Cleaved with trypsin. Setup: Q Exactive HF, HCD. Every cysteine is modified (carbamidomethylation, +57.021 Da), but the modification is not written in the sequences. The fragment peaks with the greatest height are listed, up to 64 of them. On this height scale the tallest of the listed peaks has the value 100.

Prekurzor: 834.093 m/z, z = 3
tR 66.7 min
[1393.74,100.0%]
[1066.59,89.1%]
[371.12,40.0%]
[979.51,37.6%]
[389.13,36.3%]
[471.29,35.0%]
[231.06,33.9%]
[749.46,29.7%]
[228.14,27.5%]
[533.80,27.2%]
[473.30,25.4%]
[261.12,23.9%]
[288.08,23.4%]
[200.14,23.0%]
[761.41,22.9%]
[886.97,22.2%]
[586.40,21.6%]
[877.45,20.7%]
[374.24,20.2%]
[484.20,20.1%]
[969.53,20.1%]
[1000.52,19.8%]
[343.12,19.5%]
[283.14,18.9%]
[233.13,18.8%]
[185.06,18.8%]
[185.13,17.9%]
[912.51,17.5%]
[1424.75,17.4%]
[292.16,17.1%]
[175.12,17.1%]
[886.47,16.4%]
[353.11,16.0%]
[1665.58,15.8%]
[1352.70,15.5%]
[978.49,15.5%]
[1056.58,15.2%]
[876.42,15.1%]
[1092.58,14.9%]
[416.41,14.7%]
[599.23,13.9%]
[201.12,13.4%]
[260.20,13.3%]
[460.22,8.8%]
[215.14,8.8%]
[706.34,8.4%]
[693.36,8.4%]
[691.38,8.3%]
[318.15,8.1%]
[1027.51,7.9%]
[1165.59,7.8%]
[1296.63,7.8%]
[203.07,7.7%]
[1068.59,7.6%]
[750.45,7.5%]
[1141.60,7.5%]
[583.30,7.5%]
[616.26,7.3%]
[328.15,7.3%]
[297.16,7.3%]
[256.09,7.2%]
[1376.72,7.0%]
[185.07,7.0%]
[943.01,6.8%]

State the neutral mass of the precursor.
Take the m/z, subtract 1.00728, multiply what remains by 3, and you get 2499.257 Da.

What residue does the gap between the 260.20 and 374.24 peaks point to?
The gap equals 114.04 and corresponds to asparagine (N), which has a residue mass of 114.04.

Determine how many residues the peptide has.
Length: 22 residues.

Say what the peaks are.
internal LN-CO at 200.14, internal IS at 201.12, a2 at 203.07, internal TL at 215.14, internal LN at 228.14, b2 at 231.06, y2 at 260.20, b3 at 288.08, internal YK at 292.16, internal PGY at 318.15, internal PTE at 328.15, b4-H2O at 371.12, y3 at 374.24, b4 at 389.13, y4 at 473.30, b5-H2O at 484.20, y9++ at 533.80, y5 at 586.40, b6-NH3 at 599.23, b6 at 616.26, internal PGYYIV at 693.36, y6 at 749.46, y13++ at 761.41, b16++ at 876.42, y15-H2O++ at 877.45, y15++ at 886.47, y15++ 13C at 886.97, y7 at 912.51, y16++ at 943.01, y8 at 969.53, y18++ at 1056.58, y9 at 1066.59, y12-NH3 at 1376.72, y12 at 1393.74

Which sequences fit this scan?
DDGTLNISYKPTEPGYYIVNLK
P(correct): 0.99